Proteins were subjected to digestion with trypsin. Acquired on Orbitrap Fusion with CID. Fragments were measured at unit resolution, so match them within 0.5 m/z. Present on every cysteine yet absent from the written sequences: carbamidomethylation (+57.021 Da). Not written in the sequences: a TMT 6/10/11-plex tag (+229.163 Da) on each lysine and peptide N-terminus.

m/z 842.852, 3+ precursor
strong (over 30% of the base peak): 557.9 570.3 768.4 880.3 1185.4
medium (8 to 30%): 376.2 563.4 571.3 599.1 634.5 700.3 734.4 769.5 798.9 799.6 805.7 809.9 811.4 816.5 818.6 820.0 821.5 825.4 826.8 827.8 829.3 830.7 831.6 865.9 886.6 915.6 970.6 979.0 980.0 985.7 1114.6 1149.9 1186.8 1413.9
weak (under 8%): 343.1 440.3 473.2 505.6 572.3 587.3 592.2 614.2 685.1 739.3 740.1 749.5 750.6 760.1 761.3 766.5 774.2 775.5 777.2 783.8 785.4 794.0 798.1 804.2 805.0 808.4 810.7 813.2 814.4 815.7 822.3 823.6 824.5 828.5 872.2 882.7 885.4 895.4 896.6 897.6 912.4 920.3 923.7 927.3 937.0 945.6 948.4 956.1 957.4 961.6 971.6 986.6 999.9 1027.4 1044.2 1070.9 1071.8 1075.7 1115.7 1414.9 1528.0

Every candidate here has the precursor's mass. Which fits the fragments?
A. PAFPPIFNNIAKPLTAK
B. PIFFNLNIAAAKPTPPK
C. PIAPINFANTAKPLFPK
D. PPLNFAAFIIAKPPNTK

B fits best.

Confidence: 99%
Assigned peaks:
  376.2 y1
  473.2 y2
  570.3 y3
  768.4 y5
  563.4 y6++
  599.1 y7++
  634.5 y8++
  1044.2 y15++
  440.3 b2
  587.3 b3
  734.4 b4
  1075.7 b7
  880.3 b12++
  979.0 b14++
  769.5 y5 iso1